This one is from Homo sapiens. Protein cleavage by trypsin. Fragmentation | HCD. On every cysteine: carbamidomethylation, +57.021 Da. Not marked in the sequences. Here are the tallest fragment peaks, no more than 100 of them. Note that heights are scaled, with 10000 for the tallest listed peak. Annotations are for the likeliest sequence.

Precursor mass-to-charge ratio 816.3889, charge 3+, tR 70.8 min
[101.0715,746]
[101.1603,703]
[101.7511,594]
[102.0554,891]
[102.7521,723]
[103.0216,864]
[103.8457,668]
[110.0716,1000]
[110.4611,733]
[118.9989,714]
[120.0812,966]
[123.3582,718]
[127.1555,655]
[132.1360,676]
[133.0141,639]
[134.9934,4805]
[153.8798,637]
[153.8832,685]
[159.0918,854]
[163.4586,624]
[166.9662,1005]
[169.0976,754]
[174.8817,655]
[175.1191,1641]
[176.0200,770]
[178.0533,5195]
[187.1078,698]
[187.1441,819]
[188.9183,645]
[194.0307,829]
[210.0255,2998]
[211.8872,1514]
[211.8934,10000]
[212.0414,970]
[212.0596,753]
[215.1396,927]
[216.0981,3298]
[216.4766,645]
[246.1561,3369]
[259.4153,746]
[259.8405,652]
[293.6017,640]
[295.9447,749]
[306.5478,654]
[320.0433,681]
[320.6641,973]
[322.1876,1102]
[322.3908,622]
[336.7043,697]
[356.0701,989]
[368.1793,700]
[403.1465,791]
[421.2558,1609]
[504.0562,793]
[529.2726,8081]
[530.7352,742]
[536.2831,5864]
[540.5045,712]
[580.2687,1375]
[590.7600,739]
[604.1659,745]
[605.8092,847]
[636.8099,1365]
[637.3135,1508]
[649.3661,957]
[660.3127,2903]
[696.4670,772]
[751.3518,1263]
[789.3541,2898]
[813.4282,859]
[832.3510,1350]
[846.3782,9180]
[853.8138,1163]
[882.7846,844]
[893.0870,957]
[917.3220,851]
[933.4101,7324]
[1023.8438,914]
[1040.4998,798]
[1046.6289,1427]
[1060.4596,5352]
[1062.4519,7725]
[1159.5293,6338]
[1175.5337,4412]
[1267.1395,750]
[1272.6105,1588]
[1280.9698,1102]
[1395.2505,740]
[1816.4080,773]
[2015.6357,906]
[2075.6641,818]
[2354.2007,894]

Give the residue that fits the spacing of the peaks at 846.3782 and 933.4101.
Observed difference: 87.0319. Matching residue: serine (S). Residue mass: 87.0320.

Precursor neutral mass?
2446.145 Da, the result of (m/z minus 1.00728) times 3.

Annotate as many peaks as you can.
101.07 (imm. Q), 102.06 (imm. E), 169.10 (PA internal), 175.12 (y1), 216.10 (b2), 246.16 (y2), 403.15 (ESGE internal), 529.27 (y5), 660.31 (y6), 789.35 (y7), 832.35 (b7), 846.38 (y8), 933.41 (y9), 1060.46 (b9), 1062.45 (y10), 1159.53 (b10), 1175.53 (y11), 1272.61 (b11)

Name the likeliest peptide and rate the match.
SQQMDELLDVLIESGEMPADAR
Confidence in the match: 99%
Alternatives: nothing close